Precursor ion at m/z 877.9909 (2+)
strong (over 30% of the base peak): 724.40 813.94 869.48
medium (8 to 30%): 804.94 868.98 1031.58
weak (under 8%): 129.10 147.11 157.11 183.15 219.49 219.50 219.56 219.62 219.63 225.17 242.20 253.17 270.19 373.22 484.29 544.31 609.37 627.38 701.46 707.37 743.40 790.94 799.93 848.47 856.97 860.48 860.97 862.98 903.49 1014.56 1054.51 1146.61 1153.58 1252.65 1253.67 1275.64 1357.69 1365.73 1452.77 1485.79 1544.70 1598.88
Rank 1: RIPIEDGSGEVVLSRK
Estimated confidence: secure, 99%
Mods: none | Molecular formula: C75H131N23O25 | Backbone bonds with an ion: 11 of 15 | Source protein: Complement C3 (C3, P01024) | Residues: 290-305 | Species: Homo sapiens | Order not fixed by the main ion series: P3-I4, G7-E10
What each peak is: {"y1-H2O": 129.10, "y1": 147.11, "a2": 242.20, "b2-NH3": 253.17, "b2": 270.19, "y3-NH3": 373.22, "b5": 609.37, "y6": 701.46, "b6-NH3": 707.37, "b6": 724.40, "y14++": 743.40, "y15-H2O++": 790.94, "y15++": 799.93, "b15++": 804.94, "parent-H2O++": 868.98, "parent-NH3++": 869.48, "y10-NH3": 1014.56, "y10": 1031.58, "b10": 1054.51, "y11": 1146.61, "b11": 1153.58, "b12": 1252.65, "y12": 1275.64, "b13": 1365.73, "b14": 1452.77, "y14": 1485.79, "y15": 1598.88}

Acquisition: The sample analysed here came from Homo sapiens. Experimental condition: material: right atrium biopsy; clinical group: mitral valve regurgitation; fraction: 9. Enzyme: trypsin. Which instrument and fragmentation? Q Exactive and HCD.